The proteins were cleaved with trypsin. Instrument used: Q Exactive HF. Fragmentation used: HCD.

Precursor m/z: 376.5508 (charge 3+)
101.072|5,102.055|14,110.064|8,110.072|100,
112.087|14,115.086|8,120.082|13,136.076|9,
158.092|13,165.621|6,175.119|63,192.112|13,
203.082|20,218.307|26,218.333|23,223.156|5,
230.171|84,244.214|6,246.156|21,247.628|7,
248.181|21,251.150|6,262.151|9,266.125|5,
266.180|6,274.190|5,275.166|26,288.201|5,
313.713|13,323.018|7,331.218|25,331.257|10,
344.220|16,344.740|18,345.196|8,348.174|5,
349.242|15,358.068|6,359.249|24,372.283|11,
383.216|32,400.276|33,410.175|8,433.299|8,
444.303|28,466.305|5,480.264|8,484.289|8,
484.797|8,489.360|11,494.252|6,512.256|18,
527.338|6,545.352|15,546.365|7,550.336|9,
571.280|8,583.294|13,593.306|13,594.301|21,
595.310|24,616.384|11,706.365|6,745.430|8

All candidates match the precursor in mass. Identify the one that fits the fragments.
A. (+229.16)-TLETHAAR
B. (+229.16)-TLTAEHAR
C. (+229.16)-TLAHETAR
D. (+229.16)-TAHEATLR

It's B: (+229.16)-TLTAEHAR. Count the b and y ions that match: 4 for A, 11 for B, 4 for C and 3 for D.

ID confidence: confident
Matched peaks: immonium E at 102.055; immonium H at 110.072; immonium R-NH3 at 112.087; y1-NH3 at 158.092; y1 at 175.119; y3++ at 192.112; cleaved tag at 230.171; y2 at 246.156; y4-H2O++ at 247.628; b1 at 331.218; y3 at 383.216; b2 at 444.303; y4-H2O at 494.252; y4 at 512.256; b3-H2O at 527.338; b3 at 545.352; y5 at 583.294; b4 at 616.384; b5 at 745.430